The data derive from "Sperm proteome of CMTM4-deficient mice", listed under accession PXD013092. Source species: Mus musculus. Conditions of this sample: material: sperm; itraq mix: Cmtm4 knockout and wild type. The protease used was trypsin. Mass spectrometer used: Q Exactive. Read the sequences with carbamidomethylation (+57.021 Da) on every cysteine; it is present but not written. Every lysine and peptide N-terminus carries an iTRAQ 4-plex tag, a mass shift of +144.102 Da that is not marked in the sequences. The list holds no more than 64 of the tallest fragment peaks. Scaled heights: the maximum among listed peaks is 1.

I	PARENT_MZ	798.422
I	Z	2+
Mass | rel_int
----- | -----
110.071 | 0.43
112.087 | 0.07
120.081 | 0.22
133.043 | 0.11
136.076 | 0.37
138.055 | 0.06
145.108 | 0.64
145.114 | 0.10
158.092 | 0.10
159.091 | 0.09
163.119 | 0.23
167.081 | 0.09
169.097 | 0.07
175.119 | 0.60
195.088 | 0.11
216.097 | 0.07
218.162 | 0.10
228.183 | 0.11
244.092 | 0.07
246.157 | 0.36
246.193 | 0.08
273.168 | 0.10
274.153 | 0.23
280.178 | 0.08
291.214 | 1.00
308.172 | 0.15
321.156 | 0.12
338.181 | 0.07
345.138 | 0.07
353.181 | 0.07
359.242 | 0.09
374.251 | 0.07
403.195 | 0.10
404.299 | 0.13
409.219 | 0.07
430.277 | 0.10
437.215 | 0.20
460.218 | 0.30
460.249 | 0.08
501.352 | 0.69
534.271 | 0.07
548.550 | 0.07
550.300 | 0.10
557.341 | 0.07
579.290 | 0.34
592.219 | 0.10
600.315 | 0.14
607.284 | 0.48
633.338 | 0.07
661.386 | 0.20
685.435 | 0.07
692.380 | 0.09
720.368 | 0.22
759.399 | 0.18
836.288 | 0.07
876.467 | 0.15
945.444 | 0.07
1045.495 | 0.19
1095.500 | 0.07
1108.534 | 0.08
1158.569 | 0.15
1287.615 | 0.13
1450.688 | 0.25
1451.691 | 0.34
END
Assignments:
120.081,imm. F
133.043,imm. C(cam)
145.108,intact tag
246.157,a1
274.153,b1
291.214,y1
403.195,b2
404.299,y2
460.218,b3
501.352,y3
579.290,a4
607.284,b4
661.386,y4
720.368,b5
876.467,y6
1095.500,b8
1287.615,b10-18
Call: EEGFLSQCPIK
ID confidence: 99%
Mods: only the fixed ones
Calculated mass: 1594.8269 Da
Intensity explained: 47%
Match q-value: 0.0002
From protein: Ectonucleotide pyrophosphatase/phosphodiesterase family member 1 (Enpp1, P06802)
Measured neutral mass: 1594.829 Da
Order taken from the database: S6-Q7